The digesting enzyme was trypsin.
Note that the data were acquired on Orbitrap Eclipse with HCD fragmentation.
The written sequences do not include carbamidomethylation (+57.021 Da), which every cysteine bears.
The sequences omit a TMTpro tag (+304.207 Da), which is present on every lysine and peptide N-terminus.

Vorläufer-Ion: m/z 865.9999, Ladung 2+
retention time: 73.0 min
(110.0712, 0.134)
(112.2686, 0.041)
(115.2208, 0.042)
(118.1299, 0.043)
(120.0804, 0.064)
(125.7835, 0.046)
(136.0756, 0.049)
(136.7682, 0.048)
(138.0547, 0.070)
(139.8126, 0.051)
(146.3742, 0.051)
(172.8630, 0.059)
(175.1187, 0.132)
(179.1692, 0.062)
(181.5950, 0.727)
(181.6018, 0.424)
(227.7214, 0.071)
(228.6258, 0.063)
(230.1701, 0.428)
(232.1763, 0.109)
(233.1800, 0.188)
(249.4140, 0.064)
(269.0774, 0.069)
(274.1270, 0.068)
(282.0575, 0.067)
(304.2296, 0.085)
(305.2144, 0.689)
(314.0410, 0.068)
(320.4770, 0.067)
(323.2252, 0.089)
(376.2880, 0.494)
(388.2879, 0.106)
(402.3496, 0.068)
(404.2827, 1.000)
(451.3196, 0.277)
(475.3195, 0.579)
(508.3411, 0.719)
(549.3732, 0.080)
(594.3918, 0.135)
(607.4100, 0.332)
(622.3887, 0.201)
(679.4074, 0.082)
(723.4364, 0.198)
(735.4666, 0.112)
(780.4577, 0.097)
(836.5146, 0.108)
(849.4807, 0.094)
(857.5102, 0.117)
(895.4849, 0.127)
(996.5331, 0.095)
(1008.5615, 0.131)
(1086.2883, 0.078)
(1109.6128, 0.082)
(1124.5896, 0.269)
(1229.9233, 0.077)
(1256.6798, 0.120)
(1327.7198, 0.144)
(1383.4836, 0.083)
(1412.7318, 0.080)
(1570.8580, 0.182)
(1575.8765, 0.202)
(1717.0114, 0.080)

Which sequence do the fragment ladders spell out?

The uncharged mass of the precursor at m/z 865.9999 (2+) is 1729.985 Da.

y ladder (C-terminus first), start = water + proton (19.018):
y1 451.3196: +432.3018 = K(+304.21)
y2 508.3411: +57.0215 = G
y3 607.4100: +99.0689 = V
y4 735.4666: +128.0566 = Q
y5 836.5146: +101.0480 = T
y7 1008.5615: +172.0469 = possibly D + G (order not shown)
y8 1109.6128: +101.0513 = T
y9 1256.6798: +147.0670 = F
y10 1327.7198: +71.0400 = A
Final y -> MH+: 403.27 = V with the terminal +304.21

b series, N-terminal end first, starting from the mass of a proton (1.007):
b1 404.2827: +403.2754 = V with the terminal +304.21
b2 475.3195: +71.0368 = A
b3 622.3887: +147.0692 = F
b4 723.4364: +101.0477 = T
b5 780.4577: +57.0213 = G
b6 895.4849: +115.0272 = perhaps D
b7 996.5331: +101.0482 = T
b8 1124.5896: +128.0565 = Q
Final b -> MH+ less water: 588.39 = possibly K(+304.21) + R (order not shown)

That gives VAFTG[gap 115.0272]TQVGK; these steps do not settle the rest.

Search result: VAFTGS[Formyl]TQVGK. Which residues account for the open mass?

- S[Formyl]: calculated 115.027, observed 115.0272
Calculated mass 1729.986 Da; observed 1729.985 Da.

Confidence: 85%
Peaks accounted for: y1 +K = 451.3196, y2 +G = 508.3411, y3 +V = 607.4100, y4 +Q = 735.4666, y5 +T = 836.5146, y7 +GS[Formyl] = 1008.5615, y8 +T = 1109.6128, y9 +F = 1256.6798, y10 +A = 1327.7198, b1 +V = 404.2827, b2 +A = 475.3195, b3 +F = 622.3887, b4 +T = 723.4364, b5 +G = 780.4577, b6 +S[Formyl] = 895.4849, b7 +T = 996.5331, b8 +Q = 1124.5896, a1 = 376.2880, a3 = 594.3918, imm(F) = 120.0804, whole tag = 305.2144